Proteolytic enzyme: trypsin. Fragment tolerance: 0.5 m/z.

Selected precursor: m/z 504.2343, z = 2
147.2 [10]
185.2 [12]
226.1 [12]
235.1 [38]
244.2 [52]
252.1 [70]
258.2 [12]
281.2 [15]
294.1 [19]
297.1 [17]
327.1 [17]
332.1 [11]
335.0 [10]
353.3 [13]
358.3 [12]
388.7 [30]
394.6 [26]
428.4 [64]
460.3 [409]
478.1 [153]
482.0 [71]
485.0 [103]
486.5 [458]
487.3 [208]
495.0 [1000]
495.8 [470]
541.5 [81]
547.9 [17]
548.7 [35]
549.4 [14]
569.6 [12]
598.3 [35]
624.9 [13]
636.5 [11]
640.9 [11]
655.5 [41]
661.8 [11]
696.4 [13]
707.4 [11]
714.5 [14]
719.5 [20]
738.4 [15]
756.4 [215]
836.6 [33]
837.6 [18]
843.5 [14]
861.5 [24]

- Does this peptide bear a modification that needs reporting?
  The answer is no.

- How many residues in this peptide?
  The peptide is 8 residues long.

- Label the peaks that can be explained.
  y5 655.5
y6 756.4
b2 252.1
b4 482.0
b7 861.5
b2-NH3 235.1
prec-H2O^2 495.0

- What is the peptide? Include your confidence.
  NHTETMFK
Match confidence: 98%

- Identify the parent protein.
  3-phosphoshikimate 1-carboxyvinyltransferase (aroA, A6QH15), residues 195 to 202.

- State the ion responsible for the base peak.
  The peak at m/z 495.0 is the ion prec-H2O^2, which here means the whole peptide after loss of water.